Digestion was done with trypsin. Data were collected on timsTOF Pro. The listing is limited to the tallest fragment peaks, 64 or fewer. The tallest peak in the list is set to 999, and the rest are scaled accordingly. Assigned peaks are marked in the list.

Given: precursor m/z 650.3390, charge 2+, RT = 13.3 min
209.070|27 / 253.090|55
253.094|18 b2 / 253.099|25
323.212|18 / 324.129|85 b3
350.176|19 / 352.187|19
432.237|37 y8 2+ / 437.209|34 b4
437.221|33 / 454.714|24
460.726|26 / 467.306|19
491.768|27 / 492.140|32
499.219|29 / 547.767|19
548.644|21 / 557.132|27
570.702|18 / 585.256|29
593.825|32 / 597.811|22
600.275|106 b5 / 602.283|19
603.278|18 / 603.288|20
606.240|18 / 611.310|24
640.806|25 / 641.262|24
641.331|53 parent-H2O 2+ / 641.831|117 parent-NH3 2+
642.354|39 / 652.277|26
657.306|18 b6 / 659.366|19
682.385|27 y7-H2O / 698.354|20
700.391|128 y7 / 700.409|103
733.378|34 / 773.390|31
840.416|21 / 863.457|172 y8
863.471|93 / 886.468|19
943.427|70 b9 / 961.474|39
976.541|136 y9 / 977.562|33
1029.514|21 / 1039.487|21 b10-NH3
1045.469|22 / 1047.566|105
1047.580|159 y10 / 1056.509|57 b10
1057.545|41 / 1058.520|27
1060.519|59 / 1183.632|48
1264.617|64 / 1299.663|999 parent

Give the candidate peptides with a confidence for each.
DHALYGTGQLPK
Chance of being right: 99%

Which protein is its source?
Serine--tRNA ligase (serS, Q9A6T4), residues 207 to 218.